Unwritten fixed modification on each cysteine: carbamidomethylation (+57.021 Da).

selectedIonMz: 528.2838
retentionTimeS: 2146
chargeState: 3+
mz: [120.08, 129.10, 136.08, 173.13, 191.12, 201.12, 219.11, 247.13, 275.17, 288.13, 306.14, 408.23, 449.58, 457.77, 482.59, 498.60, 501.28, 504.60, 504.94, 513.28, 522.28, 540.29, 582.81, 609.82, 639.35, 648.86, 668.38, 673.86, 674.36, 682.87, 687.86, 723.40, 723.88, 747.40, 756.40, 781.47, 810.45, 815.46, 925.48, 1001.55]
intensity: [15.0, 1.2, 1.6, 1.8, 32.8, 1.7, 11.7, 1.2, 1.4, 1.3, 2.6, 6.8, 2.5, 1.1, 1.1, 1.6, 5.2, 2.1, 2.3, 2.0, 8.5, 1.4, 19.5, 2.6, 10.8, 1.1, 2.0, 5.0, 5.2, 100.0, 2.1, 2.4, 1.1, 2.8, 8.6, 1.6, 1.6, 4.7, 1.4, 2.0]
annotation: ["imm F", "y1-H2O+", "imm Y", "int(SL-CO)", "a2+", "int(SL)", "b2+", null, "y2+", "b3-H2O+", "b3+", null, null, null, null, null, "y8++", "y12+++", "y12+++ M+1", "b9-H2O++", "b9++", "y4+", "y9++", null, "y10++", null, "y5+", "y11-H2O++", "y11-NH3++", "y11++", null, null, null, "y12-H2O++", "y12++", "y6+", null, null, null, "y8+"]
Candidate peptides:
1. AFSLYGYLKQHQK - 0.99
Modified residues: none | Elemental formula: C75H111N19O19 | Monoisotopic mass: 1581.8304 Da | Mass error: -0.5 ppm | Cleavages seen: 9 of 12 | Measured neutral mass: 1581.830 Da

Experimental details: Recorded for this sample: run type: standard. Dissociation method: HCD. Material: synthetic peptides.